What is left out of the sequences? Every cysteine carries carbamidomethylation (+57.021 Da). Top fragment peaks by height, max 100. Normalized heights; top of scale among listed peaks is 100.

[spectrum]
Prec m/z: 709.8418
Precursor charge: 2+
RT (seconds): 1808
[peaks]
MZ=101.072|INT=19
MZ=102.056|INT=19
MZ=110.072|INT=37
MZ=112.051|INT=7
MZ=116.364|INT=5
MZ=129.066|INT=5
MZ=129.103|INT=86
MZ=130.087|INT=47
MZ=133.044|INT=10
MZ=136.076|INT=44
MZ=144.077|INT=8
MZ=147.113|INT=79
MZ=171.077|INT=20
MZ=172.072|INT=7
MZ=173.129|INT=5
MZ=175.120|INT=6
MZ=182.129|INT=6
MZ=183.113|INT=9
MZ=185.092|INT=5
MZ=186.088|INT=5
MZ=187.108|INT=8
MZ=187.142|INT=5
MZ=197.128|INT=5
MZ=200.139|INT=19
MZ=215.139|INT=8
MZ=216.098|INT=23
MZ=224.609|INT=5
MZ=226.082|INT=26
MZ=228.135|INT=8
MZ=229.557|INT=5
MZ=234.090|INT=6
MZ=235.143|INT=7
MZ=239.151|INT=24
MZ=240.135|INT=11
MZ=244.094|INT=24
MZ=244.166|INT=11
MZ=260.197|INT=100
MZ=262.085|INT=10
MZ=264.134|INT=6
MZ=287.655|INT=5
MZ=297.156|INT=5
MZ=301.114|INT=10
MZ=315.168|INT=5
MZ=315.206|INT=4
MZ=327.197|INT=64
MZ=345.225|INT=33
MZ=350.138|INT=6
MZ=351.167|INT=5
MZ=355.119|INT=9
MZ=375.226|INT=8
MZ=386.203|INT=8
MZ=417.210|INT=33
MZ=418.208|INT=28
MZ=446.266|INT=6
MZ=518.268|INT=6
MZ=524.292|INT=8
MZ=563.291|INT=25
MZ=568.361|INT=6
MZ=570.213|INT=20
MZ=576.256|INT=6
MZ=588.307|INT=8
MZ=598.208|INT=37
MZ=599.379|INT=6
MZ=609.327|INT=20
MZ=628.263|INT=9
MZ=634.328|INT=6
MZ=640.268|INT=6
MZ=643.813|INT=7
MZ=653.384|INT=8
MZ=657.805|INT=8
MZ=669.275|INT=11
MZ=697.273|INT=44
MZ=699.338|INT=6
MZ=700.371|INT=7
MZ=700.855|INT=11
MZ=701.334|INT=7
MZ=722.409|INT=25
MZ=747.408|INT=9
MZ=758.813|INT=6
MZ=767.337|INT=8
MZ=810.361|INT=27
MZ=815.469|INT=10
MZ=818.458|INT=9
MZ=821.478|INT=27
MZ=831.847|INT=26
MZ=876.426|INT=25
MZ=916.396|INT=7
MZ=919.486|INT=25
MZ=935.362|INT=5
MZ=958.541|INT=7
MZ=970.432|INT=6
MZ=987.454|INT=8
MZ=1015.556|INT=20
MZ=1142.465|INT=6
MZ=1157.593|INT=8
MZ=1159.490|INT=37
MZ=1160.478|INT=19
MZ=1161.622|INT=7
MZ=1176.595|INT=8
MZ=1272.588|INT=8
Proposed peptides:
1) NECGHVLYADIK - very strong, 99%
PTMs: only the fixed ones | Chemical formula: C61H95N17O20S | Monoisotopic mass: 1417.6660 Da | Precursor mass error: +2.1 ppm | Share of listed intensity explained: 53% | Bond coverage: 10 of 11 | Species: Homo sapiens | Residues the ladder does not order: N1-E2
Assignments: [(260.197, "y2"), (129.103, "y1-H2O"), (147.113, "y1"), (130.087, "y1-NH3"), (697.273, "b6"), (136.076, "imm(Y)"), (1159.490, "b10"), (598.208, "b5"), (110.072, "imm(H)"), (810.361, "b7"), (821.478, "y7"), (226.082, "b2-H2O"), (722.409, "y6"), (244.094, "b2"), (216.098, "a2"), (570.213, "a5"), (1015.556, "y9"), (609.327, "y5"), (102.056, "imm(E)"), (133.044, "imm(C(cam))"), (355.119, "internal CGH"), (1157.593, "y10-H2O"), (1272.588, "b11"), (588.307, "y10++"), (375.226, "y3"), (643.813, "y11-H2O++"), (701.334, "precursor-NH3++"), (958.541, "y8"), (446.266, "y4"), (350.138, "internal YAD"), (1142.465, "b10-NH3")]

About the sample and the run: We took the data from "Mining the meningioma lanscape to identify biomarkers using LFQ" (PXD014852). Source species: Homo sapiens. The sample: material: brain tumor tissue; clinical group: meningioma. Enzyme used for proteolysis: trypsin. Instrument and fragmentation method: Q Exactive, HCD.